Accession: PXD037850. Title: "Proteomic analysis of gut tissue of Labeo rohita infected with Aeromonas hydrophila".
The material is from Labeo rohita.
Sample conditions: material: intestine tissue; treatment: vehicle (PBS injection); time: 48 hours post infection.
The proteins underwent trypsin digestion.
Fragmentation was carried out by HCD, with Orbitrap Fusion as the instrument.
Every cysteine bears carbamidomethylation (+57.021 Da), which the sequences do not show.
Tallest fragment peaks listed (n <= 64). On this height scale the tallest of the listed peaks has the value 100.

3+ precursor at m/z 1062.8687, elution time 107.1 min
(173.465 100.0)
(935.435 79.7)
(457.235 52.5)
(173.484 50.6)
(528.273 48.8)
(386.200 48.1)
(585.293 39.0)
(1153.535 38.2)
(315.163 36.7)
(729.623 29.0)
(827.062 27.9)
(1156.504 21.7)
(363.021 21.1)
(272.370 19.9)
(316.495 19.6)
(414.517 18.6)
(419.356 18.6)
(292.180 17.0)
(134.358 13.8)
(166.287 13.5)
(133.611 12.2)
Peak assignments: y_8 (935.44) | y_10 +FA (1153.54) | b_3 +[+43.0058]-TAV (315.16) | b_4 +A (386.20) | b_5 +A (457.24) | b_6 +A (528.27) | b_7 +G (585.29)
Assignment: [+43.0058]-TAVAAAGLTTLLENEGTYTIFAPTNEAFEK [40%]